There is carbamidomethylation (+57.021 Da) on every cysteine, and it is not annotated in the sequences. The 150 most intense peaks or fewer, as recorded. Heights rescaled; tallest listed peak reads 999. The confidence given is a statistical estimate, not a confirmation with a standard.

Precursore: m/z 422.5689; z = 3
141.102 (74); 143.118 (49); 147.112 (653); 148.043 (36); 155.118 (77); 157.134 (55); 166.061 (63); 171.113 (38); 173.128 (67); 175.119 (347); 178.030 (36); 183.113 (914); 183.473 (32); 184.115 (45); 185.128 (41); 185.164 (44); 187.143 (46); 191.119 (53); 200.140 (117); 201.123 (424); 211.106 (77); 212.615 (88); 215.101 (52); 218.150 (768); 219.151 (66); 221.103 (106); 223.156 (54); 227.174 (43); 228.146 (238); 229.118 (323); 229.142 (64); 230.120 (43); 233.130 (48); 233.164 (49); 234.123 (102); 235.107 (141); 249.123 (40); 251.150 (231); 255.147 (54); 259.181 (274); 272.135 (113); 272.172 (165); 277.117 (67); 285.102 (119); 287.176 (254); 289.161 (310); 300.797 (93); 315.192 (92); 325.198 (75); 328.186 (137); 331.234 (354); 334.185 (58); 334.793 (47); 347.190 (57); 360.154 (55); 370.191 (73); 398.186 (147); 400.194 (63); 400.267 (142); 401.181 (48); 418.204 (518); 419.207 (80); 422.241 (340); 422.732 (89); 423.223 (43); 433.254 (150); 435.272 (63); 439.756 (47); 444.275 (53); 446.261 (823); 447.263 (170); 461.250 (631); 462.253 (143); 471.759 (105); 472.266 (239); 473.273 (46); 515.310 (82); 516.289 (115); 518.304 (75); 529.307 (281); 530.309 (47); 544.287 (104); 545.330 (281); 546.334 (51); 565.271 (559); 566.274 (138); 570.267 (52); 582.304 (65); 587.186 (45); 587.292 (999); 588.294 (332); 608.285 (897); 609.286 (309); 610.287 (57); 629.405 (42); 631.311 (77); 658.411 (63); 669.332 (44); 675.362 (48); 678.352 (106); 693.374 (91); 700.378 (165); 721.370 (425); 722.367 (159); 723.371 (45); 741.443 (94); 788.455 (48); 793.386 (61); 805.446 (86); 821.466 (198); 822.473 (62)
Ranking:
  [Glu->pyro-Glu]-EVLHM[Oxidation]LVDLAK 70%
Interpreted peaks: y1 at 147.112; internal LA-CO at 157.134; a2 at 183.113; a2 13C at 184.115; internal LA at 185.128; y2-H2O at 200.140; y2-NH3 at 201.123; b2 at 211.106; internal VD at 215.101; y2 at 218.150; y2 13C at 219.151; internal LH-CO at 223.156; internal DL at 229.118; internal DL 13C at 230.120; internal LH at 251.150; internal HM[Oxidation] at 285.102; internal LVD at 328.186; y3 at 331.234; internal LHM[Oxidation] at 398.186; a4 at 433.254; y8-CH4SO^2+ at 439.756; y4 at 446.261; y4 13C at 447.263; b4 at 461.250; b4 13C at 462.253; y8^2+ at 471.759; b5-CH4SO at 544.287; y5 at 545.330; y5 13C at 546.334; b5 at 608.285; b5 13C at 609.286; b5 13C2 at 610.287; y6 at 658.411; a6 at 693.374; b6 at 721.370; b6 13C at 722.367; b6 13C2 at 723.371; y7 at 805.446

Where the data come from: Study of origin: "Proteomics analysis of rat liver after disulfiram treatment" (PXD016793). This one is from Rattus norvegicus. Conditions of this sample: strain: Sprague-Dawley; material: liver; treatment: none (standard diet alone); dose: 0 mg/kg body weight; medium: standard diet; time: 12 weeks. Proteolytic enzyme: trypsin. The mass spectrometer used was Q Exactive, with HCD as the fragmentation method.